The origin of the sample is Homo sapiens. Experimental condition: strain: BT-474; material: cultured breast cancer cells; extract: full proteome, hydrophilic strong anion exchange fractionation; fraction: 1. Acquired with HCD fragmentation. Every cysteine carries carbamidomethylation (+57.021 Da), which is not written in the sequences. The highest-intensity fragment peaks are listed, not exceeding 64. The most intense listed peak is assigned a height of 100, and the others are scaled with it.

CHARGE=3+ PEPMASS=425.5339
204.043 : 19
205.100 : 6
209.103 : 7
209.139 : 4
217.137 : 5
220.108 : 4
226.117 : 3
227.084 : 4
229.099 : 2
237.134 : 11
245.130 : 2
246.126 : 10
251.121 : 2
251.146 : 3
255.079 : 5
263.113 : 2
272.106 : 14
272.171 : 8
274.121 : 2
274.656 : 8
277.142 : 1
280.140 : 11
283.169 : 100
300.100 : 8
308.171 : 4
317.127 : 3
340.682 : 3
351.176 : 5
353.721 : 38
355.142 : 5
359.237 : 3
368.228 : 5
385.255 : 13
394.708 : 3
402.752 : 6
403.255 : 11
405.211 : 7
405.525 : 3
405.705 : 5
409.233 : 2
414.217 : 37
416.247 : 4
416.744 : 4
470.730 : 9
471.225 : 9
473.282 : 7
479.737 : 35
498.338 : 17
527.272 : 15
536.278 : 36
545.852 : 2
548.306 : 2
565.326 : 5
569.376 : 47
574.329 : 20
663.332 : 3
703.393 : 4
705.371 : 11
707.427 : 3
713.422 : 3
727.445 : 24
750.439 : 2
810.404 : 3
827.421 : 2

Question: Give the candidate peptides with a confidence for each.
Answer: [Carbamyl]-CLMFDHRPR [firm, 99%]

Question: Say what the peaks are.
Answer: 283.169 y4^2+ | 414.217 y6^2+ | 536.278 y8^2+ | 479.737 y7^2+ | 204.043 b1 | 527.272 y8-H2O^2+ | 471.225 y7-NH3^2+ | 470.730 y7-H2O^2+ | 272.171 y2 | 274.656 y4-NH3^2+ | 405.211 y6-H2O^2+ | 405.705 y6-NH3^2+ | 217.137 internal-LM-CO | 565.326 y4 | 663.332 y5-NH3 | 810.404 y6-NH3 | 340.682 y5^2+ | 317.127 b2 | 548.306 y4-NH3 | 245.130 internal-LM | 827.421 y6

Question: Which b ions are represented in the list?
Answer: b1 and b2.